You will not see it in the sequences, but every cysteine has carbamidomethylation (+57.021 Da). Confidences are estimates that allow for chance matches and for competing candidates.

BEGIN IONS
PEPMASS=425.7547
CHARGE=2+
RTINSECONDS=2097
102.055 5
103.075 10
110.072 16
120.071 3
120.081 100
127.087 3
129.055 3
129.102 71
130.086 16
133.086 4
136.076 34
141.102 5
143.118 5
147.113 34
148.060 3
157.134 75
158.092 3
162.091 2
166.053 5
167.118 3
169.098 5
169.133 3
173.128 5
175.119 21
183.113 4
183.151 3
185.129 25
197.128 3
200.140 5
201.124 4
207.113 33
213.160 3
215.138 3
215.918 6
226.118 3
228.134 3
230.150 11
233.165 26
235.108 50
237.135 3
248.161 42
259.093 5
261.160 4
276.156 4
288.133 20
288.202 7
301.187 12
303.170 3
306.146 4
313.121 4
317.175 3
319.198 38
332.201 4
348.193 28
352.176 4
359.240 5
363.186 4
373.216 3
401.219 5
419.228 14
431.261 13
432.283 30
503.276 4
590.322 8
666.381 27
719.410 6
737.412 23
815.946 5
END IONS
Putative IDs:
  LASFLATK 99%
Mods: none
Precursor mass error: -1.4 ppm
Backbone bonds with an ion: 6 of 7
Measured neutral mass: 849.495 Da
Stretches of unproven order: S3-F4
Marked peaks: 120.081 = imm. F, 157.134 = a2, 129.102 = y1-H2O, 235.108 = int(SF), 248.161 = y2, 319.198 = y3, 147.113 = y1, 207.113 = int(SF-CO), 432.283 = y4, 348.193 = int(SFL), 666.381 = y6, 233.165 = int(FL-CO), 185.129 = b2, 737.412 = y7, 288.133 = int(ASF-H2O), 130.086 = y1-NH3, 419.228 = b4, 301.187 = y3-H2O, 230.150 = y2-H2O, 719.410 = y7-H2O, 401.219 = b4-H2O, 261.160 = int(FL), 306.146 = int(ASF), 167.118 = b2-H2O

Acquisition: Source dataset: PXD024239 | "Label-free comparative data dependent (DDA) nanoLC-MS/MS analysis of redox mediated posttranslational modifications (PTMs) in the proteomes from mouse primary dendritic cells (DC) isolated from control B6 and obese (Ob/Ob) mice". Taxonomy: Mus musculus. Enzyme used for proteolysis: trypsin. Which instrument? Q Exactive HF.